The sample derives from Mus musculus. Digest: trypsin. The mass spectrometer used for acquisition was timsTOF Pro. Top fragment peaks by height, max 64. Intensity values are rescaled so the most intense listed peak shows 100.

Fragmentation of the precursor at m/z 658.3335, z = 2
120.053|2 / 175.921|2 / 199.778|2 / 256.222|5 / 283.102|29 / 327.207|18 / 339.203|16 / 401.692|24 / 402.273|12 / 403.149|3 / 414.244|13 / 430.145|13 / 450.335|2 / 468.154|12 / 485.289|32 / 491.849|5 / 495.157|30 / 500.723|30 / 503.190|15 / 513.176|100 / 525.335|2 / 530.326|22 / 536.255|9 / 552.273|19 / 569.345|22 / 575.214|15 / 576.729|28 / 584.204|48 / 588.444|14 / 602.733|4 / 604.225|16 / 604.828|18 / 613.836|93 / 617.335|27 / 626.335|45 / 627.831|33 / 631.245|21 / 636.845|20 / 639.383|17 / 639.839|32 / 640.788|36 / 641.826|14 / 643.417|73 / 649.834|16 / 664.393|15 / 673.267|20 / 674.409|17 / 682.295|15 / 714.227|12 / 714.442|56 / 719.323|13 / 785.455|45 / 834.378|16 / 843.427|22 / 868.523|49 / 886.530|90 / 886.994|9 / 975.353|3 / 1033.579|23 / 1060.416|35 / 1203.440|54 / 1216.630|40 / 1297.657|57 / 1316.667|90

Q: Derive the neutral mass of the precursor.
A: 1314.652 Da; that is (m/z − 1.00728) times 2.

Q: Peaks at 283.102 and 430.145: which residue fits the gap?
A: They sit 147.043 apart, and that matches methionine (M) with oxidation (residue mass 147.035).

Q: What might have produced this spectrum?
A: [Gln->pyro-Glu]-QGNM[Oxidation]TAALQAALK
How sure: 99%
Other possibilities: none close

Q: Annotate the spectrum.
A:
y4 402.273
y5 +Q 530.326
y6 +L 643.417
y7 +A 714.442
y9 +TA 886.530
y10 +M[Oxidation] 1033.579
b3 +[Gln->pyro-Glu]-QGN 283.102
b4 +M[Oxidation] 430.145
b7 +TAA 673.267
y9-H2O 868.523
b5-H2O 513.176
b6-H2O 584.204
p-NH3²⁺ 649.834

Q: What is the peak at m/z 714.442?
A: The peak at m/z 714.442 is y7: the last 7 residues (ALQAALK), charge 1+.

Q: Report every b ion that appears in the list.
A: b3, b4 and b7.